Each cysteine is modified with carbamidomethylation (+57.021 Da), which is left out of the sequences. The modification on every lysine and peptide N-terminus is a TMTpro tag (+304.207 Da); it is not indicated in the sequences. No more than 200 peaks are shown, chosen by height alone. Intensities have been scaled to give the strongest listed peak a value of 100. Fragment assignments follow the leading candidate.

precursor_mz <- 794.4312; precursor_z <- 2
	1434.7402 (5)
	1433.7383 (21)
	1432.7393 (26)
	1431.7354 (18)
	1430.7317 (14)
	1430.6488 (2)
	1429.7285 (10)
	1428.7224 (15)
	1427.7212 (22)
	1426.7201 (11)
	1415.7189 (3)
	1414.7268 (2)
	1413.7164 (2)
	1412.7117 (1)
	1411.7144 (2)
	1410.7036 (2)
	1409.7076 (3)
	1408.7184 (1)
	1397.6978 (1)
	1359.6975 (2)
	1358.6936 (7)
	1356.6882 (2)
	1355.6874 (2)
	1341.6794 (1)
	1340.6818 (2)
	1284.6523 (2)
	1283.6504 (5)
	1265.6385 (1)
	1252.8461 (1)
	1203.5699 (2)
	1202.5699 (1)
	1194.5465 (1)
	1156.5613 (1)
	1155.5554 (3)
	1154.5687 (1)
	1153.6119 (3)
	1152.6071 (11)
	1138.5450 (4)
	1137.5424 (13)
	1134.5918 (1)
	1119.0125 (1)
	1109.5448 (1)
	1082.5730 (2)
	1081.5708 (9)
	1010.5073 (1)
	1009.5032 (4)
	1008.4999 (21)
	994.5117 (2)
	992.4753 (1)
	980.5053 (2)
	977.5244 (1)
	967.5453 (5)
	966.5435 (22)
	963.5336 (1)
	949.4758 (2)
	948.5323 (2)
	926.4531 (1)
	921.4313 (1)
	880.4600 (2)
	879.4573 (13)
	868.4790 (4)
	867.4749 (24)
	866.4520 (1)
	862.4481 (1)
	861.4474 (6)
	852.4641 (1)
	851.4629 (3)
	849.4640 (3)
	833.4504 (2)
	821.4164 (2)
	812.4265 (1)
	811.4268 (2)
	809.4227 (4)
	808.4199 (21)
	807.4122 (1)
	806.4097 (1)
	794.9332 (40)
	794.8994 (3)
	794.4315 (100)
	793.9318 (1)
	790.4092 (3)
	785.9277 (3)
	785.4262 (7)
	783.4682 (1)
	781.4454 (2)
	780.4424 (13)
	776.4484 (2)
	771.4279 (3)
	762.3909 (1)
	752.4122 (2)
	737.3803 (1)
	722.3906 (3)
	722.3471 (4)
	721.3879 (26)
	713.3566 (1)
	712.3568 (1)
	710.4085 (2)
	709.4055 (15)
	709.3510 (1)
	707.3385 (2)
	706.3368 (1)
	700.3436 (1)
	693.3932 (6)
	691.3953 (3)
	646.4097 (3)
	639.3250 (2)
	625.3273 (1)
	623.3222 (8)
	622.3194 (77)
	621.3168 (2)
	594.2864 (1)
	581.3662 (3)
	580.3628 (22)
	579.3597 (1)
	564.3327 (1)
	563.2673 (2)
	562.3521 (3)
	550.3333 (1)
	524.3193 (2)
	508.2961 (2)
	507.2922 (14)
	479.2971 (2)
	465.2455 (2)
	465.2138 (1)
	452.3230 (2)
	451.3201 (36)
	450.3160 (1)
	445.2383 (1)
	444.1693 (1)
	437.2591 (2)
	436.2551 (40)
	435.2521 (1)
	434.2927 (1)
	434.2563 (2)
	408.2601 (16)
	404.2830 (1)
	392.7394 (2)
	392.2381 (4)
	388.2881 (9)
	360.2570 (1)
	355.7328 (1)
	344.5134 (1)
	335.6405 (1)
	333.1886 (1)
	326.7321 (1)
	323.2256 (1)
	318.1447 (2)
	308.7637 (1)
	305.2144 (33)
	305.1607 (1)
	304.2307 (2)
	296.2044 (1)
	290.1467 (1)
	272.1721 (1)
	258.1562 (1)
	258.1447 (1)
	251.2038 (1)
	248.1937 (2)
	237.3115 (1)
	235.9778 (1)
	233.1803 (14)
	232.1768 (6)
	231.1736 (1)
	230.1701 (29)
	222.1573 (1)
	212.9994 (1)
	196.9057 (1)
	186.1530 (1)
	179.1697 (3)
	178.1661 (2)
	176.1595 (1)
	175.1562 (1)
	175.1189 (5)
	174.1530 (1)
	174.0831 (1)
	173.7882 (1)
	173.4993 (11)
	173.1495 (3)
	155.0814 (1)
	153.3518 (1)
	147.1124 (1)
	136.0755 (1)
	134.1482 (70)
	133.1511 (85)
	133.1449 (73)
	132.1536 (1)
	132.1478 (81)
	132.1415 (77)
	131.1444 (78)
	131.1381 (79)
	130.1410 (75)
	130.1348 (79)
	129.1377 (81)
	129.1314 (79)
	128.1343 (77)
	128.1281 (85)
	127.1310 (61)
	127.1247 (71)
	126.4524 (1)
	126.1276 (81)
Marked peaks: {"451.32": "y1 +K", "580.36": "y2 +E", "709.41": "y3 +E", "780.44": "y4 +A", "867.47": "y5 +S", "966.54": "y6 +V", "1081.57": "y7 +D", "1152.61": "y8 +A", "436.26": "b1 +M", "507.29": "b2 +A", "622.32": "b3 +D", "721.39": "b4 +V", "808.42": "b5 +S", "879.46": "b6 +A", "1008.50": "b7 +E", "1137.54": "b8 +E", "434.29": "y1-NH3", "562.35": "y2-H2O", "691.40": "y3-H2O", "849.46": "y5-H2O", "948.53": "y6-H2O", "1134.59": "y8-H2O", "790.41": "b5-H2O", "861.45": "b6-H2O", "408.26": "a1", "479.30": "a2", "693.39": "a4", "851.46": "a6", "980.51": "a7", "1109.54": "a8", "785.43": "precursor-H2O++", "794.43": "precursor++", "258.14": "internal-VSA", "305.21": "intact tag", "126.13": "reporter", "127.12": "reporter", "127.13": "reporter", "128.13": "reporter", "128.13": "reporter", "129.13": "reporter", "129.14": "reporter", "130.13": "reporter", "130.14": "reporter", "131.14": "reporter", "131.14": "reporter", "132.14": "reporter", "132.15": "reporter", "132.15": "reporter", "133.14": "reporter", "133.15": "reporter", "134.15": "reporter", "437.26": "b1 M+1", "452.32": "y1 M+1", "508.30": "b2 M+1", "581.37": "y2 M+1", "623.32": "b3 M+1", "710.41": "y3 M+1", "722.39": "b4 M+1", "781.45": "y4 M+1", "785.93": "precursor-H2O++ M+1", "794.93": "precursor++ M+1", "809.42": "b5 M+1", "852.46": "a6 M+1", "862.45": "b6-H2O M+1", "868.48": "y5 M+1", "880.46": "b6 M+1", "967.55": "y6 M+1", "1009.50": "b7 M+1", "1010.51": "b7 M+2", "1082.57": "y7 M+1", "1138.55": "b8 M+1", "1153.61": "y8 M+1"}
Rank 1: MADVSAEEK [confident]
Elemental formula: C55[13C]14H116N12[15N]4O23S; Monoisotopic mass: 1586.8471 Da; Intensity explained: 83%; Bonds covered: 8 of 8; Residues whose order the peaks leave open: none

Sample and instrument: The material is from Rattus norvegicus. Sample conditions: material: whole brain. The peptides come from proteins digested with trypsin. Spectra were acquired by HCD fragmentation; the instrument was Orbitrap Fusion.